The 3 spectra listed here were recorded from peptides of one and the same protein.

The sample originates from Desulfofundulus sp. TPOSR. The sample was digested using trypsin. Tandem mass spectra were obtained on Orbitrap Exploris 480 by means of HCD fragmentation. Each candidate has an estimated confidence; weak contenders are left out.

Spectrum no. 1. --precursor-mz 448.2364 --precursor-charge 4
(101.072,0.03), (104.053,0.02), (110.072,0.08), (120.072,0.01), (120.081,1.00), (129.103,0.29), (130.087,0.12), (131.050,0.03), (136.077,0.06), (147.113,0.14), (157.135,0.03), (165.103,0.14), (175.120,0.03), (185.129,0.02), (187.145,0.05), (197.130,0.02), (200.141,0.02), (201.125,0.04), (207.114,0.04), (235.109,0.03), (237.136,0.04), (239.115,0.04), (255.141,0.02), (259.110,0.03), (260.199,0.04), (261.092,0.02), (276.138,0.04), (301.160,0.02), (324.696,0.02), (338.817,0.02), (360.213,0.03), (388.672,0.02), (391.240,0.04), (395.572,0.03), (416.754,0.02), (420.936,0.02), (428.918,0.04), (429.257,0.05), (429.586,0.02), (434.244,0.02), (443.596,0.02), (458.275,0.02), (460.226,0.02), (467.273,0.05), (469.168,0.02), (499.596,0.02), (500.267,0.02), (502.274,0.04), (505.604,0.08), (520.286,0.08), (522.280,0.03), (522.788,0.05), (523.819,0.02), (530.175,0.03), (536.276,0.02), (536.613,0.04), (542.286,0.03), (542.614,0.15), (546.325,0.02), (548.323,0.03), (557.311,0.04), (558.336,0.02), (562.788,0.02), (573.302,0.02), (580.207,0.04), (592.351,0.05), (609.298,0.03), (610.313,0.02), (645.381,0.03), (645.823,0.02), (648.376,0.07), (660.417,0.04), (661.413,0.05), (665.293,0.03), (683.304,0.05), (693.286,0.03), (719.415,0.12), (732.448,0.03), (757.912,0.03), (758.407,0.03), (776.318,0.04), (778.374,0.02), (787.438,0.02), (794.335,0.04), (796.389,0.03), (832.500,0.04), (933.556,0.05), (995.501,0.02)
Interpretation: FQDDTHITIAKEMIK
Conf.: near certain
Ions assigned: 101.072 is immonium Q, 104.053 is immonium M, 110.072 is immonium H, 120.081 is immonium F, 129.103 is y1-H2O, 130.087 is y1-NH3, 147.113 is y1, 157.135 is IA-CO internal, 185.129 is IA internal, 200.141 is AK internal, 239.115 is TH internal, 259.110 is b2-NH3, 260.199 is y2, 261.092 is EM internal, 276.138 is b2, 324.696 is y5²⁺, 360.213 is y6²⁺, 391.240 is y3, 416.754 is y7²⁺, 428.918 is y11³⁺, 458.275 is y8-H2O²⁺, 460.226 is AKEM internal, 467.273 is y8²⁺, 469.168 is DDTH internal, 502.274 is y4-H2O, 505.604 is y13³⁺, 520.286 is y4, 523.819 is y9²⁺, 592.351 is y10²⁺, 648.376 is y5, 719.415 is y6, 757.912 is y13²⁺, 832.500 is y7, 933.556 is y8

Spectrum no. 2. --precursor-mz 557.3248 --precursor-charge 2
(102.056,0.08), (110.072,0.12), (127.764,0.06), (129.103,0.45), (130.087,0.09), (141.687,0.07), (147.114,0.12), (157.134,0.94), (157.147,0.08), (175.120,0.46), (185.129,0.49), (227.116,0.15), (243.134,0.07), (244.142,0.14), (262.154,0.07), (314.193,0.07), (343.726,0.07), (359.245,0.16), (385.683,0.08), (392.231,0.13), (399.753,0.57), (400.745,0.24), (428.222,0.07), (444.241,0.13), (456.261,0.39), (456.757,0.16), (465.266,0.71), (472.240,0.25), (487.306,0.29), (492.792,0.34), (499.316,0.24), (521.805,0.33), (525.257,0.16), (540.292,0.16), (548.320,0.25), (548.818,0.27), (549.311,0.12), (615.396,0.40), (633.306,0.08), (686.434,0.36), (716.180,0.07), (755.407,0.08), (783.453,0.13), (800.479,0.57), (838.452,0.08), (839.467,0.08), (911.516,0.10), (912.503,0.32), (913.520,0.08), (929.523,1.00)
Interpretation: AIENAKQAIR
Conf.: near certain
Ions assigned: 102.056 is immonium E, 157.134 is a2, 175.120 is y1, 185.129 is b2, 243.134 is IE internal, 343.726 is y6²⁺, 359.245 is y3, 392.231 is y7-NH3²⁺, 400.745 is y7²⁺, 428.222 is b4, 456.261 is y8-H2O²⁺, 456.757 is y8-NH3²⁺, 465.266 is y8²⁺, 487.306 is y4, 521.805 is y9²⁺, 548.320 is p-H2O²⁺, 548.818 is p-NH3²⁺, 615.396 is y5, 686.434 is y6, 755.407 is b7, 783.453 is y7-NH3, 800.479 is y7, 911.516 is y8-H2O, 912.503 is y8-NH3, 929.523 is y8

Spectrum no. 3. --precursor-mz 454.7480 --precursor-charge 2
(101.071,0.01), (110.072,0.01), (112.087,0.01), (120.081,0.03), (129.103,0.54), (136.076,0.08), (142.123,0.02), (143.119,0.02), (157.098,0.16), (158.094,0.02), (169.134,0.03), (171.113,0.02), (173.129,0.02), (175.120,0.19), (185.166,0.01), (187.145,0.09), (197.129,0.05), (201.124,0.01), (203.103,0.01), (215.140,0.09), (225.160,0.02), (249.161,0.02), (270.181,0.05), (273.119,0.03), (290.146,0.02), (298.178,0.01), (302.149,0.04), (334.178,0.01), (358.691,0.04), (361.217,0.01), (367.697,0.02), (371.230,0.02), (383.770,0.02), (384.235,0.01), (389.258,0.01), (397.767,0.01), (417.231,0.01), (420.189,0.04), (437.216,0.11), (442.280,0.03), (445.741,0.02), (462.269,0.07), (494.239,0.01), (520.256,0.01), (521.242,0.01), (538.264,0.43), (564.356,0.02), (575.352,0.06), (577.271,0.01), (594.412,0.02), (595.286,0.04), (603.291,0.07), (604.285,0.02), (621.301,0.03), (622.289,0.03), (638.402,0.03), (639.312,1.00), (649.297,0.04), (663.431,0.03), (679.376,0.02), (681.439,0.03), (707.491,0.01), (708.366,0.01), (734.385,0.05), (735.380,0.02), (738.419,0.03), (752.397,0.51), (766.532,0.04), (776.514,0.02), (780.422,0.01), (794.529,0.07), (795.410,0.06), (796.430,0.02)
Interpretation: GVITTFDR
Conf.: near certain
Ions assigned: 112.087 is immonium R-NH3, 120.081 is immonium F, 129.103 is a2, 157.098 is b2, 158.094 is y1-NH3, 175.120 is y1, 187.145 is IT-CO internal, 197.129 is IT-H2O internal, 203.103 is TT internal, 215.140 is IT internal, 270.181 is b3, 273.119 is y2-NH3, 290.146 is y2, 367.697 is y6-H2O²⁺, 371.230 is b4, 417.231 is y7-H2O²⁺, 420.189 is y3-NH3, 437.216 is y3, 445.741 is p-H2O²⁺, 520.256 is y4-H2O, 521.242 is y4-NH3, 538.264 is y4, 621.301 is y5-H2O, 622.289 is y5-NH3, 639.312 is y5, 752.397 is y6

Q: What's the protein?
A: Carbon monoxide dehydrogenase (SAMN02745219_00985, A0A1M6DNM0, Desulfofundulus thermosubterraneus).

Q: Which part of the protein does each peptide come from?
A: GVITTFDR (44-51), AIENAKQAIR (393-402), FQDDTHITIAKEMIK (474-488).

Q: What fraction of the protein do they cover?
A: Coverage = 33/671 residues = 5%.